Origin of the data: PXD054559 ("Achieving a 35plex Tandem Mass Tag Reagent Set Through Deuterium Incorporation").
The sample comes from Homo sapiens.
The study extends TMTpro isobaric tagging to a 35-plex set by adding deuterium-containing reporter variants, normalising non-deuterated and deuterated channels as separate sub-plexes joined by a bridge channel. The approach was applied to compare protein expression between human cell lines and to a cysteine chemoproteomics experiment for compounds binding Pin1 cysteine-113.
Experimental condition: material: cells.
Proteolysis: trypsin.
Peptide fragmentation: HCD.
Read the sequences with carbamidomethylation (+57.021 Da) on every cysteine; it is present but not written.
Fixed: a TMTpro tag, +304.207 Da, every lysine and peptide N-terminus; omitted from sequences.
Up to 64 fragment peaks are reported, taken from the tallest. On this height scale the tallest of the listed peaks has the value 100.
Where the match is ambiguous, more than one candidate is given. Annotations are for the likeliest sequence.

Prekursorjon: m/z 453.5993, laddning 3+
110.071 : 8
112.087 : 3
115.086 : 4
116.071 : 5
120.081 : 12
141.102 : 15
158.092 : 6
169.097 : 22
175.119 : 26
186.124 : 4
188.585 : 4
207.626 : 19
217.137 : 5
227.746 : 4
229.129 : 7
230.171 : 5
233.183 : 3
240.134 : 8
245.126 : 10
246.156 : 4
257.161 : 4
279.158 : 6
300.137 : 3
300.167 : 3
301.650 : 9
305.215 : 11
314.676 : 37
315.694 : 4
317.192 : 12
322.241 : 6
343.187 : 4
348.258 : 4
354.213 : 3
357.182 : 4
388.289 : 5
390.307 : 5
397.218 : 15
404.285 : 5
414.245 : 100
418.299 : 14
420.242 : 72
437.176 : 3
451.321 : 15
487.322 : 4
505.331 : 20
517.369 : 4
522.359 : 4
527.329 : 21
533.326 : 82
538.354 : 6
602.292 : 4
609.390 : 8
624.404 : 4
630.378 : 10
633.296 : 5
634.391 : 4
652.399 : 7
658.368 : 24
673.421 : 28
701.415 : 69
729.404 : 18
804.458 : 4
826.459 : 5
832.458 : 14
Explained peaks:
y1: 175.119
y2: 246.156
y3: 317.192
y4: 414.245
y4 2+: 207.626
y5: 527.329
y6: 658.368
y7: 729.404
y8: 826.459
b1: 420.242
b2: 533.326
b3: 630.378
b4: 701.415
b5: 832.458
y1-NH3: 158.092
y2-NH3: 229.129
y3-NH3: 300.167
y4-NH3: 397.218
a2: 505.331
a4: 673.421
a5: 804.458
int. PA-CO: 141.102
int. PA: 169.097
int. PAA: 240.134
int. PAM: 300.137
Imm-R-NH3: 112.087
intact tag: 305.215
Candidate sequences:
* DIPAMLPAAR (secure)
Mods: only the fixed ones | Theoretical neutral mass: 1357.7712 Da | Mass error: +3.5 ppm | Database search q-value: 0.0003 | Measured neutral mass: 1357.776 Da | Stretches of unproven order: none